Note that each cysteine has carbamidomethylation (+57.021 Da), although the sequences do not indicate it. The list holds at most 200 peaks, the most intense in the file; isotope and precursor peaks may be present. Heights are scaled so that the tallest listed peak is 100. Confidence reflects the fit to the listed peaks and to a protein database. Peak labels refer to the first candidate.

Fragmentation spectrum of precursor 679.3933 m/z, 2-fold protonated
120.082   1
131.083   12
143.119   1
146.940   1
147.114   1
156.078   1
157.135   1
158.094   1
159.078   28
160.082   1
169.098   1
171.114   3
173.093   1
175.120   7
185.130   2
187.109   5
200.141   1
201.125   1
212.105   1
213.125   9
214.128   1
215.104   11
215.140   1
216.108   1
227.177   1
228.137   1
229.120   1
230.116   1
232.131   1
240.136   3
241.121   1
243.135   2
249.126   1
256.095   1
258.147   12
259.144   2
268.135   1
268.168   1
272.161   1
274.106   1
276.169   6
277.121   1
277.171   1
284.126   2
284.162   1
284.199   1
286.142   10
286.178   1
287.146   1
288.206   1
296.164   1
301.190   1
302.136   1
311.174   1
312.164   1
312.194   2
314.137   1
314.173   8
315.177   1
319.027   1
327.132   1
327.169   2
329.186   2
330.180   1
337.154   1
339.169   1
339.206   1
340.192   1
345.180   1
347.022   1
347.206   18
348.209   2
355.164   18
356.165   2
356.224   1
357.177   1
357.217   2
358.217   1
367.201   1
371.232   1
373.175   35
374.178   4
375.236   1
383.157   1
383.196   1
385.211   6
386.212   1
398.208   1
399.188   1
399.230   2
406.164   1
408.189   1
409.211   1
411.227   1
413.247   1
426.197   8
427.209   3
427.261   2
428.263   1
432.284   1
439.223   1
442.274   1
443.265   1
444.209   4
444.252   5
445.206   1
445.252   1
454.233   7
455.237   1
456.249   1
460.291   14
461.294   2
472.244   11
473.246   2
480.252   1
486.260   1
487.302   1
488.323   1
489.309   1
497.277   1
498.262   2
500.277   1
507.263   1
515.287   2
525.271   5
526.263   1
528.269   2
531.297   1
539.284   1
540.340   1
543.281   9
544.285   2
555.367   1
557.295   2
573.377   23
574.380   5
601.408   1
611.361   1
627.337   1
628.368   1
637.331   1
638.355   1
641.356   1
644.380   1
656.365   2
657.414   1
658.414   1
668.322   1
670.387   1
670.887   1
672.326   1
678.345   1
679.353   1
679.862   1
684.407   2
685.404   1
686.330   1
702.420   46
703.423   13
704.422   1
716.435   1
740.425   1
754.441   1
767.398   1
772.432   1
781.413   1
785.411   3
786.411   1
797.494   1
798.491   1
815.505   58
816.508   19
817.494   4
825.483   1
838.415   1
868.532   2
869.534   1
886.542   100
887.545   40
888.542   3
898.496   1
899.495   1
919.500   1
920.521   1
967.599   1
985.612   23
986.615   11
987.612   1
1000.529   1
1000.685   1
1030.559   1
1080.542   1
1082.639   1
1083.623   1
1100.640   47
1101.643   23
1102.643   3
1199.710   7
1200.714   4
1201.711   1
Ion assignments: 175.120 -> y1 +R; 276.169 -> y2 +T; 347.206 -> y3 +A; 460.291 -> y4 +L; 573.377 -> y5 +I; 702.420 -> y6 +E; 815.505 -> y7 +I; 886.542 -> y8 +A; 985.612 -> y9 +V; 1100.640 -> y10 +D; 1199.710 -> y11 +V; 159.078 -> b2 +SA; 258.147 -> b3 +V; 373.175 -> b4 +D; 472.244 -> b5 +V; 543.281 -> b6 +A; 656.365 -> b7 +I; 785.411 -> b8 +E; 898.496 -> b9 +I; 158.094 -> y1-NH3; 259.144 -> y2-NH3; 330.180 -> y3-NH3; 443.265 -> y4-NH3; 555.367 -> y5-H2O; 684.407 -> y6-H2O; 797.494 -> y7-H2O; 868.532 -> y8-H2O; 967.599 -> y9-H2O; 1082.639 -> y10-H2O; 1083.623 -> y10-NH3; 240.136 -> b3-H2O; 355.164 -> b4-H2O; 454.233 -> b5-H2O; 525.271 -> b6-H2O; 638.355 -> b7-H2O; 767.398 -> b8-H2O; 131.083 -> a2; 345.180 -> a4; 444.252 -> a5; 515.287 -> a6; 628.368 -> a7; 670.387 -> parent-H2O²⁺; 670.887 -> parent-NH3²⁺; 143.119 -> internal AV-CO; 157.135 -> internal AI-CO; 171.114 -> internal AV; 173.093 -> internal AT; 185.130 -> internal AI; 187.109 -> internal VD-CO; 215.104 -> internal VD; 215.140 -> internal IE-CO; 227.177 -> internal IL; 243.135 -> internal IE; 268.168 -> internal LAT-H2O; 284.199 -> internal VAI; 286.142 -> internal AVD; 286.178 -> internal LAT; 314.173 -> internal VDV; 356.224 -> internal IEI; 385.211 -> internal AVDV; 399.230 -> internal DVAI; 427.261 -> internal AIEI; 160.082 -> b2 isotope; 216.108 -> internal VD isotope; 277.171 -> y2 isotope; 287.146 -> internal AVD isotope; 315.177 -> internal VDV isotope; 348.209 -> y3 isotope; 356.165 -> b4-H2O isotope; 374.178 -> b4 isotope; 386.212 -> internal AVDV isotope; 445.252 -> a5 isotope; 455.237 -> b5-H2O isotope; 461.294 -> y4 isotope; 473.246 -> b5 isotope; 544.285 -> b6 isotope; 574.380 -> y5 isotope; 685.404 -> y6-H2O isotope; 703.423 -> y6 isotope; 704.422 -> y6 2nd isotope; 786.411 -> b8 isotope; 798.491 -> y7-H2O isotope; 816.508 -> y7 isotope; 869.534 -> y8-H2O isotope; 887.545 -> y8 isotope; 888.542 -> y8 2nd isotope; 899.495 -> b9 isotope; 986.615 -> y9 isotope; 987.612 -> y9 2nd isotope; 1101.643 -> y10 isotope; 1102.643 -> y10 2nd isotope; 1200.714 -> y11 isotope; 1201.711 -> y11 2nd isotope
Top hit: SAVDVAIEILATR [0.99]
Molecular formula: C59H104N16O20
Theoretical neutral mass: 1356.7613 Da
Cleavages seen: 11 of 12
Source protein: Annexin A9 (ANXA9, O76027)
Position in protein: 131-143
Taxon: Homo sapiens
Neutral mass: 1356.772 Da
Order taken from the database: S1-A2

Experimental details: The sample analysed here came from Homo sapiens. The peptide ions were fragmented by HCD.